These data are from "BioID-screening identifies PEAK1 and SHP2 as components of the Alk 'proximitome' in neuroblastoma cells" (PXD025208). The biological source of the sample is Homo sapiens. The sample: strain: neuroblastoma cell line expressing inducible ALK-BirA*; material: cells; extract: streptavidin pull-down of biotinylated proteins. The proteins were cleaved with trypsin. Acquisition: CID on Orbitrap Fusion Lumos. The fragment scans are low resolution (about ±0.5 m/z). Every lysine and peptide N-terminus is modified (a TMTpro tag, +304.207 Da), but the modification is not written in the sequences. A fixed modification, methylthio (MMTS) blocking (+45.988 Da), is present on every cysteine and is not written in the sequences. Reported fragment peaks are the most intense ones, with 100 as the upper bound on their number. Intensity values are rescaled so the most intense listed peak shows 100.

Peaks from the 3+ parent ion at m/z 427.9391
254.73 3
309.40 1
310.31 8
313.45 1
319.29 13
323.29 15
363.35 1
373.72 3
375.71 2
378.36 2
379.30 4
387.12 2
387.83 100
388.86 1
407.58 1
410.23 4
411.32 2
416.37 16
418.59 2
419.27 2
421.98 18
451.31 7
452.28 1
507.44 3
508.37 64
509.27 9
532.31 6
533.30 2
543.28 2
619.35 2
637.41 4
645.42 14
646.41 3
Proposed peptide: LGLGEGK, about even / IVAGEGK, less likely / LGGLEGK, less likely
Neutral mass: 1280.795 Da
Fragment ions (first sequence):
y2 2+: 254.73
y3 2+: 319.29
b4 2+: 323.29
b5 2+: 387.83
b6 2+: 416.37
parent-H2O 3+: 421.98
y1: 451.31
y1 isotope: 452.28
y2: 508.37
y2 isotope: 509.27
y3-H2O: 619.35
y3: 637.41
b4: 645.42
b4 isotope: 646.41